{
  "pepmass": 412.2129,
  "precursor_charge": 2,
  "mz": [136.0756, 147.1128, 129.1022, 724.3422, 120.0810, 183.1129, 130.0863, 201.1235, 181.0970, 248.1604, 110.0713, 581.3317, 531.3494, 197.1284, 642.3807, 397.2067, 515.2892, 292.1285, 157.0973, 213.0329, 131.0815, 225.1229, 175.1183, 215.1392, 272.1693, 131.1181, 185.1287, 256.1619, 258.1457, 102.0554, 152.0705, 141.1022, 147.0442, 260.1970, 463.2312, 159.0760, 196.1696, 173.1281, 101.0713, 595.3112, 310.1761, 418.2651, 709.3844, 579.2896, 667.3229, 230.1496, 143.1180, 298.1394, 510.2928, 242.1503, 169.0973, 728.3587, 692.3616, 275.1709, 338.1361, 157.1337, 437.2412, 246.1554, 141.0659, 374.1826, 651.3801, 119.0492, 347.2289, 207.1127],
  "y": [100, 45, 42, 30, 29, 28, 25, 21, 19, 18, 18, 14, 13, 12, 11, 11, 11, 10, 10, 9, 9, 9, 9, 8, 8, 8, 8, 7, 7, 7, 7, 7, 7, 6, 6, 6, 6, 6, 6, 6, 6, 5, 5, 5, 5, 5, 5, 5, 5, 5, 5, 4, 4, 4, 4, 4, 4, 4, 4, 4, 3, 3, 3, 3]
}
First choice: VGGFGMQK
Certainty: 0.90
Mass error: +6.6 ppm | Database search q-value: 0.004 | Species: Danio rerio
Peak identities:
y1: 147.11
y2: 275.17
y4: 463.23
y6: 667.32
y7: 724.34
b2: 157.10
y1-17: 130.09
y2-17: 258.15
a2: 129.10
immonium Q: 101.07
immonium F: 120.08

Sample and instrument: The sample material stems from Danio rerio. 25 larval heads lysed in LYSE buffer with beads and sonication; iST kit (PreOmics) digestion; C18 nano-LC (Ultimate 3000 RSLCnano) on Q Exactive, HCD; MaxQuant label-free quantification. Sample details: material: larval heads. Digest: trypsin. Analysis was carried out on Q Exactive. The software merged each recognised isotope cluster into one peak at charge 1.